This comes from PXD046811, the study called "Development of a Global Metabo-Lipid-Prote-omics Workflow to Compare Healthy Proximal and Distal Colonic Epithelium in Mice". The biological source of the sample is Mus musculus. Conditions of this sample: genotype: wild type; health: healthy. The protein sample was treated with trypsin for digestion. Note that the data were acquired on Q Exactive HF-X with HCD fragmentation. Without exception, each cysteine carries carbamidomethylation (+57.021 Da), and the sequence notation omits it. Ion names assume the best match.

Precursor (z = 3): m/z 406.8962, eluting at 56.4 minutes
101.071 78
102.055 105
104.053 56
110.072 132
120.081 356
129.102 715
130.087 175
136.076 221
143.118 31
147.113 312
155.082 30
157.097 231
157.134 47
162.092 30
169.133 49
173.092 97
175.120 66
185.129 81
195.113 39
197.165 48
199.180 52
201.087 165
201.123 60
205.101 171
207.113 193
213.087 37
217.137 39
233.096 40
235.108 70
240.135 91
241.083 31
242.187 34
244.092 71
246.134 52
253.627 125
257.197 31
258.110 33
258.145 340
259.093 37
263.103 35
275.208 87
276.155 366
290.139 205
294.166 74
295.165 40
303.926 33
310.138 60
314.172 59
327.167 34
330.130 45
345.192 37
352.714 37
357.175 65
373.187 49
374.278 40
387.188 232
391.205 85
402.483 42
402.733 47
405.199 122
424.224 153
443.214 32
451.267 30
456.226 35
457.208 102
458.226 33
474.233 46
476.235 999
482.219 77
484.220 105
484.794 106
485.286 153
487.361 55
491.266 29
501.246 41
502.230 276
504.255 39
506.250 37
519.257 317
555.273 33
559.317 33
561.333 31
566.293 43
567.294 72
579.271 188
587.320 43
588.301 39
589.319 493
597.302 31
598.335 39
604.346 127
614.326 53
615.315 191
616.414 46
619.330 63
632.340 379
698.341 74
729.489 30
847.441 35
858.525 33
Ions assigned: 147.11 (y1 +K); 275.21 (y2 +K); 374.28 (y3 +V); 487.36 (y4 +L); 729.49 (y6 +LE); 858.53 (y7 +E); 559.32 (y9 2+ +MQ); 233.10 (b2 +TM); 129.10 (y1-H2O); 130.09 (y1-NH3); 257.20 (y2-H2O); 484.79 (y8-H2O 2+); 485.29 (y8-NH3 2+); 205.10 (a2); 101.07 (imm Q); 102.06 (imm E); 104.05 (imm M)
Candidates:
1. TMQELELVKK (fairly confident)
Mass error: -1.8 ppm
Explained intensity: 20%
Backbone bonds with an ion: 8 of 9
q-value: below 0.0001
Source protein: GRIP and coiled-coil domain-containing protein 2 (Gcc2, Q8CHG3)
Taxon: Mus musculus
Order not shown by the fragments: L5-E6